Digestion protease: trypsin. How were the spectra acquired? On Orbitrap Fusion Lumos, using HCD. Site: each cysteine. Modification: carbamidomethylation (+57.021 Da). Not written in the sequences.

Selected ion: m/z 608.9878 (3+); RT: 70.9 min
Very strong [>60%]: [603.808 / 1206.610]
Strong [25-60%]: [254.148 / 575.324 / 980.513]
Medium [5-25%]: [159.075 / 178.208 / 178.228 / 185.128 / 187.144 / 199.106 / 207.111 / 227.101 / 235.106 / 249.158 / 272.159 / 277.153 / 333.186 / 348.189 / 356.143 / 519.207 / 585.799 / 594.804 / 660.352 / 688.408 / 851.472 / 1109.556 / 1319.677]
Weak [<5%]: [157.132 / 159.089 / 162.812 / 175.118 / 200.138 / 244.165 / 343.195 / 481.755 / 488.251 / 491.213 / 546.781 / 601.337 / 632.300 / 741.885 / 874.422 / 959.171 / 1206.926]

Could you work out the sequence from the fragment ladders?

Precursor (3+) at m/z 608.9878: neutral mass 1823.942 Da.

y ions: C-terminus first, starting mass water plus a proton (19.018):
y1 175.118: +156.100 = R
y3 333.186: +158.068 = a gap, perhaps A + S, or G + T
y? 575.324: +242.138 = a gap, perhaps E + L/I, or K + N
y? 688.408: +113.084 = L/I
y? 851.472: +163.064 = Y
y? 980.513: +129.041 = E
y? 1109.556: +129.043 = E
y? 1206.610: +97.054 = P
y? 1319.677: +113.067 = L/I
Difference between MH+ and the last y ion: 505.27 = residues left unassigned

b-ion series, N-terminus onward, starting at 1.007 (a proton):
b2 159.075: +158.068 = a gap, perhaps A + S, or G + T
b3 272.159: +113.084 = L/I
b4 343.195: +71.036 = A

Across the two ladders, b 343.195 to the complement of y 1319.677: 163.08 = Y

So far the sequence reads [158.068 Da]LAYLPEEYL[242.138 Da][158.068 Da]R, with masses in place of the unread parts. Each L may be isoleucine.

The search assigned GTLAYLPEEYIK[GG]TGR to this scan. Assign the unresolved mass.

- GT: calculated 158.069, observed 158.068
- K[GG]: calculated 242.138, observed 242.138
- TG: calculated 158.069, observed 158.068
Whole peptide: calculated 1823.942 Da, measured 1823.942.

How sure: high, 99%
Peak annotations:
LA-28 internal	157.132
b2	159.075
y1	175.118
LA internal	185.128
PE-28 internal	199.106
AY-28 internal	207.111
PE internal	227.101
AY internal	235.106
a3	244.165
YL-28 internal	249.158
b3-18	254.148
b3	272.159
YL internal	277.153
y3	333.186
b4	343.195
LAY internal	348.189
PEE internal	356.143
y7-18(2+)	481.755
b5-18	488.251
PEEY internal	519.207
y4	575.324
y9-18(2+)	594.804
b6-18	601.337
y9(2+)	603.808
y10(2+)	660.352
y5	688.408
y11(2+)	741.885
y6	851.472
PEEYIK[GG] internal	874.422
y7	980.513
y8	1109.556
y9	1206.610
y10	1319.677